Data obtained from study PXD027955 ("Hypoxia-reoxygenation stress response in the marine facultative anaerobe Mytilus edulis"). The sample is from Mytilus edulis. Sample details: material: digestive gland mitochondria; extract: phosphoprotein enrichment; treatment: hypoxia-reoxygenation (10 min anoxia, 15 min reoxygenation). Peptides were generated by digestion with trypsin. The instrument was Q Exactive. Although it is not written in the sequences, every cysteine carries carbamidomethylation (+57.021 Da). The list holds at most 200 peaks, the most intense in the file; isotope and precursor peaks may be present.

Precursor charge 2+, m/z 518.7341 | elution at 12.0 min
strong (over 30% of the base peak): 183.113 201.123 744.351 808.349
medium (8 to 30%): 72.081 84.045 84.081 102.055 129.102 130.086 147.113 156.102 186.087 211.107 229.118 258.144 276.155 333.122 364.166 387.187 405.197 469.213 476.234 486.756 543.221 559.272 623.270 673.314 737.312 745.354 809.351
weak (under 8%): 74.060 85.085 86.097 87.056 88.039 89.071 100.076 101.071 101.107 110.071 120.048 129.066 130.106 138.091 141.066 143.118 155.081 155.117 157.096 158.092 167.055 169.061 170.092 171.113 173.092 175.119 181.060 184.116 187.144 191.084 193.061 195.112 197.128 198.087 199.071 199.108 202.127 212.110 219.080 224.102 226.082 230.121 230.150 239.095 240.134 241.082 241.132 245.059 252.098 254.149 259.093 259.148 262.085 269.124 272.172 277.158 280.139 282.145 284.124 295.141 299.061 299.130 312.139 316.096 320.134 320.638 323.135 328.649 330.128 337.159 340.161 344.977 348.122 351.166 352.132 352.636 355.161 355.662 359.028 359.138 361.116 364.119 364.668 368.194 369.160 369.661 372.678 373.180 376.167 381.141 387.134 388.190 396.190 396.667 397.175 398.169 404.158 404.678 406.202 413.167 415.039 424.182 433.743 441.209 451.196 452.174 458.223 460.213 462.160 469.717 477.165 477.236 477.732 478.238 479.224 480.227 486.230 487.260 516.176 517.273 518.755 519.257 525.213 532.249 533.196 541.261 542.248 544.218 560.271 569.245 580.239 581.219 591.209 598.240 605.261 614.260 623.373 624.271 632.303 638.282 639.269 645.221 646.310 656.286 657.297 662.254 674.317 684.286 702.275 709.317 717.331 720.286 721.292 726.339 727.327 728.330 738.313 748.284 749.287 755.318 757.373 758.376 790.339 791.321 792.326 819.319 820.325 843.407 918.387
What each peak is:
72.081	imm V
84.045	imm E-H2O
84.081	imm K-NH3
85.085	imm K-NH3 iso1
87.056	imm N
101.107	imm K
102.055	a(1)
129.102	y(1)-H2O
130.086	y(1)-NH3
130.106	y(1)-H2O iso1
143.118	int VA-CO
147.113	y(1)
158.092	int AN-CO
171.113	int VA
186.087	int AN
191.084	int M[Oxidation]A-CO
201.123	a(2)
202.127	a(2) iso1
211.107	b(2)-H2O
212.110	b(2)-H2O iso1
219.080	int M[Oxidation]A
229.118	b(2)
230.121	b(2) iso1
241.082	int EE-H2O
258.144	y(2)-H2O
259.093	int EE
259.148	y(2)-H2O iso1
262.085	int NM[Oxidation]
276.155	y(2)
277.158	y(2) iso1
280.139	y(5)-CH4SO++
282.145	b(3)-H2O
312.139	y(5)++
330.128	int AEE
333.122	int ANM[Oxidation]
337.159	y(6)-CH4SO++
348.122	int M[Oxidation]AE
369.160	y(6)++
369.661	y(6)++ iso1
372.678	y(7)-CH4SO++
373.180	y(7)-CH4SO++ iso1
387.187	y(3)-H2O
388.190	y(3)-H2O iso1
396.190	b(4)-H2O
397.175	b(4)-NH3
404.158	int ANM[Oxidation]A
404.678	y(7)++
405.197	y(3)
406.202	y(3) iso1
458.223	y(4)-H2O
476.234	y(4)
477.165	int M[Oxidation]AEE
477.236	y(4) iso1
478.238	y(4) iso2
543.221	b(5)-H2O
559.272	y(5)-CH4SO
560.271	y(5)-CH4SO iso1
605.261	y(5)-H2O
614.260	b(6)-H2O
623.270	y(5)
624.271	y(5) iso1
673.314	y(6)-CH4SO
674.317	y(6)-CH4SO iso1
720.286	y(6)-NH3
721.292	y(6)-NH3 iso1
737.312	y(6)
738.313	y(6) iso1
744.351	y(7)-CH4SO
745.354	y(7)-CH4SO iso1
790.339	y(7)-H2O
791.321	y(7)-NH3
792.326	y(7)-NH3 iso1
808.349	y(7)
809.351	y(7) iso1
Best hit: EVANM[Oxidation]AEEK, probability 0.99
Calculated mass: 1035.4543 Da | Error: -0.6 ppm | Matched intensity: 65% | Cleavages seen: 7 of 8 | Protein's organism: Mytilus edulis | Neutral mass: 1035.454 Da